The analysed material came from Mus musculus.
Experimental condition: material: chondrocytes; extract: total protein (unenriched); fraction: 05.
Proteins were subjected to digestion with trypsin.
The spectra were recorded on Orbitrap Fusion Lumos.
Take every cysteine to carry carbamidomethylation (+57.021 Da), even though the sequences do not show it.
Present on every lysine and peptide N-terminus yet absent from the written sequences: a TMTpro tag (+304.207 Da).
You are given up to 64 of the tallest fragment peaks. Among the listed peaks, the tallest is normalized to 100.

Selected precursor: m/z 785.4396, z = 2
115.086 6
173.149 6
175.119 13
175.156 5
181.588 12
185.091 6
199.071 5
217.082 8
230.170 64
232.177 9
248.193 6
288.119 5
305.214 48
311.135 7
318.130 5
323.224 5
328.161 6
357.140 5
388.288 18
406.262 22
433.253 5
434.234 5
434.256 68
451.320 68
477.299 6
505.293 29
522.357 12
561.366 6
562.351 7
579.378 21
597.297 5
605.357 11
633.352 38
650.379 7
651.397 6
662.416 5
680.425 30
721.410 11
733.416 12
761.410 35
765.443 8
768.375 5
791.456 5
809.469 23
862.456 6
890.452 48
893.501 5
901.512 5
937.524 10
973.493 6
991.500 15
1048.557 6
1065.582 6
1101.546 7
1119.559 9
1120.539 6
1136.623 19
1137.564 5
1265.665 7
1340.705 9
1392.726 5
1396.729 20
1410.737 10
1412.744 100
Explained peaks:
mz,ion
451.320,y1
579.378,y2
680.425,y3
809.469,y4
937.524,y5
1065.582,y6
1136.623,y7
434.256,b1
505.293,b2
633.352,b3
761.410,b4
890.452,b5
991.500,b6
1119.559,b7
561.366,y2-18
562.351,y2-17
662.416,y3-18
791.456,y4-18
1048.557,y6-17
973.493,b6-18
1101.546,b7-18
406.262,a1
477.299,a2
605.357,a3
733.416,a4
862.456,a5
328.161,internal AQQ
305.214,whole tag
Putative peptide: EAQQETQK (0.99)
PTMs: only the fixed ones
Precursor error: -0.6 ppm
Matched intensity: 58%
Bond coverage: 7 of 7
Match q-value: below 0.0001
Observed mass: 1568.865 Da